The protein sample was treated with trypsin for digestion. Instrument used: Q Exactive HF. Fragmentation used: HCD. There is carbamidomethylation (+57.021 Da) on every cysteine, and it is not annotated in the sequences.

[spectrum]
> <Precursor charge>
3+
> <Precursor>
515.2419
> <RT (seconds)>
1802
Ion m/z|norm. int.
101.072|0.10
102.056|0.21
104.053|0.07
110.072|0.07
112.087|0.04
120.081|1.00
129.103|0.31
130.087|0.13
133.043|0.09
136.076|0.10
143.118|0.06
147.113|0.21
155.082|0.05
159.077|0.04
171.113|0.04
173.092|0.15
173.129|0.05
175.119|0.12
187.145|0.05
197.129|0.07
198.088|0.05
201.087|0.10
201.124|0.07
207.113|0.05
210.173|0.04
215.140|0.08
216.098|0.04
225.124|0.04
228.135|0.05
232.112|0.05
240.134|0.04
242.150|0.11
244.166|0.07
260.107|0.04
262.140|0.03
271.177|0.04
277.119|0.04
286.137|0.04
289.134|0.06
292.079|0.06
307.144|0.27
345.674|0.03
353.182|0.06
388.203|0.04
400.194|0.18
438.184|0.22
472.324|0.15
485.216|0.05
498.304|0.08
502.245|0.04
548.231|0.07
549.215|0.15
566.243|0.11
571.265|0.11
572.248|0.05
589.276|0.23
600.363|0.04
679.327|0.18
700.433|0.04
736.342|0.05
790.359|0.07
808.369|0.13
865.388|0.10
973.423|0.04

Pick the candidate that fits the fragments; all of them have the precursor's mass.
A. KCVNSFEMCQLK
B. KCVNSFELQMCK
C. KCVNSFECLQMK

Choice B, KCVNSFELQMCK. Matching the b and y ions to the spectrum gives 9 for A, 12 for B and 9 for C.

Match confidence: 0.99
Marked peaks: 101.07 [Imm-Q] | 102.06 [Imm-E] | 104.05 [Imm-M] | 120.08 [Imm-F] | 129.10 [y1-18] | 130.09 [y1-17] | 133.04 [Imm-C(cam)] | 147.11 [y1] | 232.11 [int(CV-28)] | 242.15 [int(LQ)] | 260.11 [int(CV)] | 277.12 [int(FE)] | 286.14 [b5-18^2] | 289.13 [b2] | 292.08 [int(MC)] | 307.14 [y2] | 388.20 [b3] | 438.18 [y3] | 485.22 [b4-17] | 502.25 [b4] | 548.23 [y4-18] | 549.22 [y4-17] | 566.24 [y4] | 571.27 [b5-18] | 572.25 [b5-17] | 589.28 [b5] | 679.33 [y5] | 736.34 [b6] | 790.36 [y6-18] | 808.37 [y6] | 865.39 [b7]